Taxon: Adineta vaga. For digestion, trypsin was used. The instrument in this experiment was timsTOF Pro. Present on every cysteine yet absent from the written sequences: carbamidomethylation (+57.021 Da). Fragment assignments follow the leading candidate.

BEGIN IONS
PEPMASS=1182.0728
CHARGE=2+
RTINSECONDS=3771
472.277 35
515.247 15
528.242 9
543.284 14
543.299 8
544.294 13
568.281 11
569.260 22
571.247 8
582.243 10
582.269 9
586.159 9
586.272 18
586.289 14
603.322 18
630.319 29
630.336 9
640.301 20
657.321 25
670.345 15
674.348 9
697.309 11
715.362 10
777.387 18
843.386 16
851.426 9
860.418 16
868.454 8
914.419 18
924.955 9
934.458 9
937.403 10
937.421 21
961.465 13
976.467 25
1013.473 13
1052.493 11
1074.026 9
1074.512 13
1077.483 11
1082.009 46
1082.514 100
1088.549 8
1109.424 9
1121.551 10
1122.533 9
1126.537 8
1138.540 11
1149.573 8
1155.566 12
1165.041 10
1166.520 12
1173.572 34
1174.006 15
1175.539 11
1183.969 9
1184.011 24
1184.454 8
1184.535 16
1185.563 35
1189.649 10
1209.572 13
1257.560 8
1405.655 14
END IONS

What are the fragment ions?
515.247 [b5], 543.284 [y5], 568.281 [b6-H2O], 569.260 [b6-NH3], 586.289 [b6], 630.319 [y6], 640.301 [b7-NH3], 657.321 [b7], 697.309 [b8-NH3], 777.387 [y7], 843.386 [b9], 914.419 [b10], 924.955 [y18 2+], 937.421 [y8], 1052.493 [y21-H2O 2+], 1121.551 [y10], 1138.540 [b12-NH3], 1155.566 [b12], 1173.572 [precursor-NH3 2+]

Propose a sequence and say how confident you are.
QISDAAAGEAQISAICFSPNGQK
Estimated probability: 99%
Alternatives: nothing close